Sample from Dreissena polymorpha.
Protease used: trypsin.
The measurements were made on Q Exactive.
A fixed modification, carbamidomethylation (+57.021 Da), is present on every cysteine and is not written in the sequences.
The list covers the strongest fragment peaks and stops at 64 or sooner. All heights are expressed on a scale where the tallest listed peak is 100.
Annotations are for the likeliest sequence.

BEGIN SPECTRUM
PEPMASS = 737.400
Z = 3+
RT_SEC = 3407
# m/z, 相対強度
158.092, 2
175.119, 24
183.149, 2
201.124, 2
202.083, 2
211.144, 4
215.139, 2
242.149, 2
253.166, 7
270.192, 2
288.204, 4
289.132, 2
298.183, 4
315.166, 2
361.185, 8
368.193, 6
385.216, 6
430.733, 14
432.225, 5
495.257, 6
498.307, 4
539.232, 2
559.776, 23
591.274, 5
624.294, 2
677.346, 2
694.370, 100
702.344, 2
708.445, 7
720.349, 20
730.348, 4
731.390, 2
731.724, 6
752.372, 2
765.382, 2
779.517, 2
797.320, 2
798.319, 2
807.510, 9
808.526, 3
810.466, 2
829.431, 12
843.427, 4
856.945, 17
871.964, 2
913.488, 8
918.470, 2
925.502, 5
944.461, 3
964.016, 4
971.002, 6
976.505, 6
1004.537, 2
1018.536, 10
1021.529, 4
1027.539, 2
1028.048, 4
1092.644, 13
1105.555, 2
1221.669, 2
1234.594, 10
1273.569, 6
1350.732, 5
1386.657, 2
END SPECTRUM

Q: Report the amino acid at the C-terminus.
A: The residue is arginine (R).

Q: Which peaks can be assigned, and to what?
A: y1-NH3 = 158.092; y1 = 175.119; int IP-CO = 183.149; int IP = 211.144; b2-NH3 = 253.166; b2 = 270.192; b5++ = 298.183; y3 = 361.185; b3-NH3 = 368.193; b3 = 385.216; y7++ = 430.733; y8++ = 495.257; b4 = 498.307; y9++ = 559.776; y5 = 591.274; y12++ = 702.344; b6 = 708.445; y6-NH3 = 730.348; precursor-H2O+++ = 731.390; precursor-NH3+++ = 731.724; a7 = 779.517; b7 = 807.510; b14++ = 810.466; y7-NH3 = 843.427; y15++ = 856.945; y16++ = 913.488; b16++ = 925.502; y17++ = 971.002; b18++ = 1018.536; b10 = 1092.644; y11-NH3 = 1273.569; b12 = 1350.732; y12-NH3 = 1386.657

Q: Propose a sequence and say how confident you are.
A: IRDIPIVIGDEEIRTEGER
Certainty: 99%

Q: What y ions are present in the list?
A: y1, y3, y5, y7, y8, y9, y12, y15, y16 and y17.